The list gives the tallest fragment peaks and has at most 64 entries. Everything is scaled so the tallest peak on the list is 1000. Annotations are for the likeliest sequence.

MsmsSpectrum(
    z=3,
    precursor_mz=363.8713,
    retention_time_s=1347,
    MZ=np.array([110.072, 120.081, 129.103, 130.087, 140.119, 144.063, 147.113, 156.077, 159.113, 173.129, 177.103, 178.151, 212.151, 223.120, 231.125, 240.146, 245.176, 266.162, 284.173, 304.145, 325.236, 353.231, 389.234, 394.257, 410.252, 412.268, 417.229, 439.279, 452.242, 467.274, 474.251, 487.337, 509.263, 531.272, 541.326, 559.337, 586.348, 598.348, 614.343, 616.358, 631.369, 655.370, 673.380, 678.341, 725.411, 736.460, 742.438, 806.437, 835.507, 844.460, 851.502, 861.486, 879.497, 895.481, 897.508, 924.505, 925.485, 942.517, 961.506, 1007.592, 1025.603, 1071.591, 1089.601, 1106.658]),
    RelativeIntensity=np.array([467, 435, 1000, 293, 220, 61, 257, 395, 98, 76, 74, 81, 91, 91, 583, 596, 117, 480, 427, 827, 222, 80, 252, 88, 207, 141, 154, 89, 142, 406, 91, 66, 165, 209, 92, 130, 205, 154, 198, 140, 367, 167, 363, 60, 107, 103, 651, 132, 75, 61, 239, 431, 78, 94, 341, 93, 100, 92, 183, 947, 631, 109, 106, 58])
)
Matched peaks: y1 at 147.11, y2 at 284.17, y3 at 412.27, y4 at 559.34, y5 at 616.36, y6 at 673.38, b2 at 304.15, b3 at 417.23, b4 at 474.25, b5 at 531.27, b6 at 678.34, b7 at 806.44, y1-H2O at 129.10, y1-NH3 at 130.09, y2-H2O at 266.16, y3-H2O at 394.26, y4-H2O at 541.33, b2-CH4SO at 240.15, b2-NH3^2 at 144.06, b3-CH4SO at 353.23, b4-CH4SO at 410.25, b5-CH4SO at 467.27, b6-CH4SO at 614.34, b7-CH4SO at 742.44, b8-CH4SO at 879.50, b8-H2O at 925.49, a3 at 389.23, precursor at 1089.60, imm H at 110.07, imm F at 120.08
First choice: RM(ox)LGGFKHK, probability 99%
Mods: oxidation on M2
Molecular formula: C48H80N16O11S
Theoretical neutral mass: 1088.5913 Da
Precursor error: +0.7 ppm
Bond coverage: 7 of 8
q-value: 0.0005
Source protein: CLIP-associating protein 1 (CLASP1, Q7Z460)
Species: Homo sapiens
Order not fixed by the main ion series: R1-M2

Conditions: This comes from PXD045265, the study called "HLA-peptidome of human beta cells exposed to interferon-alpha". The origin of the sample is Homo sapiens. Immunopeptidomics of the human ECN90 beta-cell line, resting or exposed to interferon-alpha, to see how the cytokine changes the HLA class I peptide repertoire. Only interferon-alpha-treated runs are present in this subset, with biological replicates split into odd and even HPLC fractions. Recorded for this sample: strain: ECN90 beta-cell line; material: pancreatic beta cells; treatment: interferon-alpha; fraction: even HPLC fractions pool. The peptides went into the measurement without being digested by a protease. Measurements were performed with Q Exactive HF as the instrument.